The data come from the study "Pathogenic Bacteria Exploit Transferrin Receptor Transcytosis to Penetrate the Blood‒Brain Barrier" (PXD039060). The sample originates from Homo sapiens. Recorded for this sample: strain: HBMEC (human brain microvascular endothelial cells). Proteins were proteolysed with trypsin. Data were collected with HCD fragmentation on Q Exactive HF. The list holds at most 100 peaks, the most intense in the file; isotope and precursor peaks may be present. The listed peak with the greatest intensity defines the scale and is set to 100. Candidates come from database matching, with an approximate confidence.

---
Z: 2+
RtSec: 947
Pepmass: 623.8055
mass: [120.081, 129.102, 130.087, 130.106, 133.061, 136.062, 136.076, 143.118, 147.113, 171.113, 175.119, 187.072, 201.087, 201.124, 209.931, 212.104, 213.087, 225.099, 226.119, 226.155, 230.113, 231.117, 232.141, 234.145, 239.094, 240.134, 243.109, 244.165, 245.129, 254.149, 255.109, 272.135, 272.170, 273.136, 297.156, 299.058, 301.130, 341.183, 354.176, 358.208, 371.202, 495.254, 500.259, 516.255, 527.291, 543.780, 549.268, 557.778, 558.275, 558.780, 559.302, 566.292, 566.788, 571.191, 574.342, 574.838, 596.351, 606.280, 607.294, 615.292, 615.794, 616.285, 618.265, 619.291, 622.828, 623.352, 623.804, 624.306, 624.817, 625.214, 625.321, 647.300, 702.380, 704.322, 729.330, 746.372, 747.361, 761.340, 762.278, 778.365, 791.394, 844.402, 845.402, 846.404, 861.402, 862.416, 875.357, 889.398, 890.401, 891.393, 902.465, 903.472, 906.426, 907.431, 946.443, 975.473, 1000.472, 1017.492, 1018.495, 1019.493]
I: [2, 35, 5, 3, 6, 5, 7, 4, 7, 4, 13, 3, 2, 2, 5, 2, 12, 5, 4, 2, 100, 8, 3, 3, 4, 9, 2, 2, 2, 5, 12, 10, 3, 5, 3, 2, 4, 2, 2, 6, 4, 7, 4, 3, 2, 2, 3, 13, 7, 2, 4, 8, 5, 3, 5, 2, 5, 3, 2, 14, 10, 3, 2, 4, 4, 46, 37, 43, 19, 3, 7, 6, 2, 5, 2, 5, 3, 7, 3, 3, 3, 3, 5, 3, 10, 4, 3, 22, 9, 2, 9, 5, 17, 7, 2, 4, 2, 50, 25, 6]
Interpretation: DRPFMGGQKPN
Probability correct: 99%
Lower-ranked matches: nothing close
PTMs: none | Chemical formula: C53H83N17O16S | Error: +3.2 ppm | Explained intensity: 57% | Taxon: Homo sapiens | Measured neutral mass: 1245.596 Da | Cleavage: one end was not made by the enzyme | Order taken from the database: P3-F4
Peak identities: 120.081 -> Imm-F; 133.061 -> y1; 212.104 -> y2-H2O; 213.087 -> y2-NH3; 226.155 -> int(KP); 230.113 -> y2; 231.117 -> y2 isotope; 243.109 -> int(GGQ); 245.129 -> int(PF); 255.109 -> b2-NH3; 272.135 -> b2; 341.183 -> y3-NH3; 358.208 -> y3; 371.202 -> int(GGQK); 516.255 -> b4; 549.268 -> b10-NH3^2; 557.778 -> b10^2; 558.275 -> b10^2 isotope; 558.780 -> b10^2 2nd isotope; 566.292 -> y10^2; 566.788 -> y10^2 isotope; 615.292 -> p-NH3^2; 615.794 -> p-NH3^2 isotope; 623.804 -> p^2; 624.306 -> p^2 isotope; 647.300 -> b5; 704.322 -> b6; 761.340 -> b7; 861.402 -> a8; 889.398 -> b8; 890.401 -> b8 isotope; 975.473 -> y9; 1000.472 -> b9-NH3; 1017.492 -> b9; 1018.495 -> b9 isotope; 1019.493 -> b9 2nd isotope